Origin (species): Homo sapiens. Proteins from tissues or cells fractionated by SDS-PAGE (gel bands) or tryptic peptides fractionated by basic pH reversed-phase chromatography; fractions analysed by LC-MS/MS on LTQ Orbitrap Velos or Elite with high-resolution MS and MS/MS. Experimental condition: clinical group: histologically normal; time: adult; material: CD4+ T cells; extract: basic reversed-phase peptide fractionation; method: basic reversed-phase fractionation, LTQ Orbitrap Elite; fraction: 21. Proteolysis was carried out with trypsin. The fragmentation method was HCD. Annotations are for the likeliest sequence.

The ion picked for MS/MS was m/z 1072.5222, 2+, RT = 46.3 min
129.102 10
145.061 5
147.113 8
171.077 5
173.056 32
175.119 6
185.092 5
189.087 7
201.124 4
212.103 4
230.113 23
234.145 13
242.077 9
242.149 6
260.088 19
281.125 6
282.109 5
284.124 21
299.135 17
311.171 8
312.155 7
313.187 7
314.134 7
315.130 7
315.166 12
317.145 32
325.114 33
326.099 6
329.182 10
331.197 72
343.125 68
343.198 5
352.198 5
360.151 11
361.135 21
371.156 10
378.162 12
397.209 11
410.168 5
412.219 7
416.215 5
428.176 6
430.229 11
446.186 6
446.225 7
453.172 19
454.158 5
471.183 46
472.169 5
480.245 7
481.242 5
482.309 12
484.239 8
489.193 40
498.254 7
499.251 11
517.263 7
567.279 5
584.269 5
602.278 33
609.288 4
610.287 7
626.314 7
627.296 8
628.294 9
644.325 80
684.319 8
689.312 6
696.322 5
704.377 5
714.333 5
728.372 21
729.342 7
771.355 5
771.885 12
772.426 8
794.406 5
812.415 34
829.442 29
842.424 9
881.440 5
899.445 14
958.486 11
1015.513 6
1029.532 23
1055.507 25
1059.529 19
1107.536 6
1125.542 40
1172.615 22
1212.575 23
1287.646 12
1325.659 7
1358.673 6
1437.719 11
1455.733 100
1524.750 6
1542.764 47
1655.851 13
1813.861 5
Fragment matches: 1455.733 = y14; 644.325 = y6; 331.197 = y3; 343.125 = b3-H2O; 1542.764 = y15; 471.183 = b4-H2O; 489.193 = b4; 812.415 = y8-NH3; 602.278 = b5; 173.056 = b1; 317.145 = internal STQ; 829.442 = y8; 230.113 = internal TQ; 1172.615 = y11; 728.372 = y14 2+; 284.124 = internal PAD; 361.135 = b3; 260.088 = b2; 1059.529 = y10; 299.135 = internal STQ-H2O; 1655.851 = y16; 234.145 = y2; 1287.646 = y12; 315.166 = internal EGK; 771.885 = y15 2+; 430.229 = internal STQL; 958.486 = y9; 397.209 = internal PADL; 1437.719 = y14-H2O; 129.102 = y1-H2O; 371.156 = internal SPAD; 329.182 = internal QLS; 242.077 = b2-H2O; 311.171 = internal QLS-H2O; 147.113 = y1; 627.296 = y6-NH3; 772.426 = y7; 626.314 = y6-H2O; 189.087 = internal ST; 498.254 = internal PADLT; 313.187 = y3-H2O; 446.225 = y4; 314.134 = internal PTD; 412.219 = internal EGKP; 1358.673 = y13; 242.149 = internal QL; 1524.750 = y15-H2O; 689.312 = b6; 584.269 = b5-H2O; 185.092 = internal SP; 416.215 = internal TEGK; 145.061 = a1; 343.198 = internal TQL; 472.169 = b4-NH3; 171.077 = internal ST-H2O; 201.124 = internal LS; 212.103 = internal TQ-H2O
Assignment: [Carbamyl]-ESTQLSPADLTEGKPTDPSK
Certainty: 0.99
PTMs: carbamylation on the N-terminus | Calculated monoisotopic mass: 2143.0281 Da | Share of listed intensity explained: 72% | Protein: RNA cytosine C(5)-methyltransferase NSUN2 (NSUN2, Q08J23) | Location: 451-470 | Protein's organism: Homo sapiens | Measured neutral mass: 2143.030 Da | Order not shown by the fragments: P15-T16